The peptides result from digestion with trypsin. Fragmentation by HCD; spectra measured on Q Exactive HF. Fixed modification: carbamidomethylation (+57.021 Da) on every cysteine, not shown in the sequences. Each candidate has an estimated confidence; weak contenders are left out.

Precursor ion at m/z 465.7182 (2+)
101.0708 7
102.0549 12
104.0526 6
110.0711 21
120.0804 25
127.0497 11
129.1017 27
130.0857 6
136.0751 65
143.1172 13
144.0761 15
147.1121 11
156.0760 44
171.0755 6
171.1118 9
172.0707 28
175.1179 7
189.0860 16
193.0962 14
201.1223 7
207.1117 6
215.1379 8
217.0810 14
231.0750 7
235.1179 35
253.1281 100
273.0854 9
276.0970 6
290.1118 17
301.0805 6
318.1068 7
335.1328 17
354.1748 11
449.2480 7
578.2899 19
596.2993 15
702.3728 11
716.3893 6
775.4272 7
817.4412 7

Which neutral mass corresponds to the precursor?
From (m/z − 1.00728) × 2 we get 929.422 Da.

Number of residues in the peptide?
8 residues in total.

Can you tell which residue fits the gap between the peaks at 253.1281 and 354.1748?
The distance between the peaks is 101.0467, which fits the residue mass of threonine (T), 101.0477.

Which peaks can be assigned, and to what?
m/z 156.0760: y1 +H
m/z 253.1281: y2 +P
m/z 354.1748: y3 +T
m/z 596.2993: y5 +EL
m/z 172.0707: b2 +NG
m/z 335.1328: b3 +Y
m/z 235.1179: y2-H2O
m/z 449.2480: y4-H2O
m/z 578.2899: y5-H2O
m/z 318.1068: b3-NH3
m/z 144.0761: a2
m/z 215.1379: internal LT
m/z 102.0549: imm E
m/z 110.0711: imm H
m/z 136.0751: imm Y

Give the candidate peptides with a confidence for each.
NGYELTPH 0.98